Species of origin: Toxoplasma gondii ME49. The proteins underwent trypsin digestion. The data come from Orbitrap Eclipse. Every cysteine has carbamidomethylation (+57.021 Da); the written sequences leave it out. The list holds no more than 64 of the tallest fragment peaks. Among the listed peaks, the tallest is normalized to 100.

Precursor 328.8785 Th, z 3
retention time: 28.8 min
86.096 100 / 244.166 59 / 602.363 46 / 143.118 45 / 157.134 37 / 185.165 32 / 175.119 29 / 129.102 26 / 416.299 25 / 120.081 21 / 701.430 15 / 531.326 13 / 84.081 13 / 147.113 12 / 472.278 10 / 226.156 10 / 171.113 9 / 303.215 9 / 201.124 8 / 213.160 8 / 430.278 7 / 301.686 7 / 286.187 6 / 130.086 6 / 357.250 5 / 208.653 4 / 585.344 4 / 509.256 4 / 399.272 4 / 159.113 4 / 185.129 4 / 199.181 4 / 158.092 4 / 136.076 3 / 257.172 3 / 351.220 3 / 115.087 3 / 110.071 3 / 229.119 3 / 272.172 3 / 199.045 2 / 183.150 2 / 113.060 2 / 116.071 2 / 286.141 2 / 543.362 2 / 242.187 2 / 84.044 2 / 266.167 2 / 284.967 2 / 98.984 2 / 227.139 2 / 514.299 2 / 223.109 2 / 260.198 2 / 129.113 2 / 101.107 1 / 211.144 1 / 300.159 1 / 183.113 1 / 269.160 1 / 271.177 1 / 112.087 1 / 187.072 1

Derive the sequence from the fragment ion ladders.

The uncharged mass of the precursor at m/z 328.8785 (3+) is 983.614 Da.

Stepping through the y ions from the C-terminus, beginning from water plus a proton (19.018):
y1 175.119: +156.101 = R
y2 303.215: +128.096 = K
y3 416.299: +113.084 = L/I
y4 531.326: +115.027 = D
y5 602.363: +71.037 = A
y6 701.430: +99.067 = V
Last y -> MH+ (whole peptide): 283.19 = an open gap

Result: <gap 283.19>VADLKR, incomplete where a mass is shown. Any L could be I.

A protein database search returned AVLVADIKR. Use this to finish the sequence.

Gap 283.19 -> AVL (283.190)
Total: 983.613 Da calculated, 983.614 Da from the precursor.

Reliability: 99%
Explained peaks:
ion	m/z
y(1)	175.12
y(2)	303.22
y(3)	416.30
y(3)^2	208.65
y(4)	531.33
y(4)^2	266.17
y(5)	602.36
y(5)^2	301.69
y(6)	701.43
y(6)^2	351.22
b(2)	171.11
y(1)-NH3	158.09
y(2)-NH3	286.19
y(3)-NH3	399.27
y(4)-NH3	514.30
a(2)	143.12
int. VL-CO	185.17
int. AD	187.07
int. DI-CO	201.12
int. VL	213.16
int. DI	229.12
int. IK	242.19
int. VAD	286.14
imm. K-NH3	84.08
imm. L/I	86.10
imm. K	101.11
imm. R-NH3	112.09
imm. R	129.11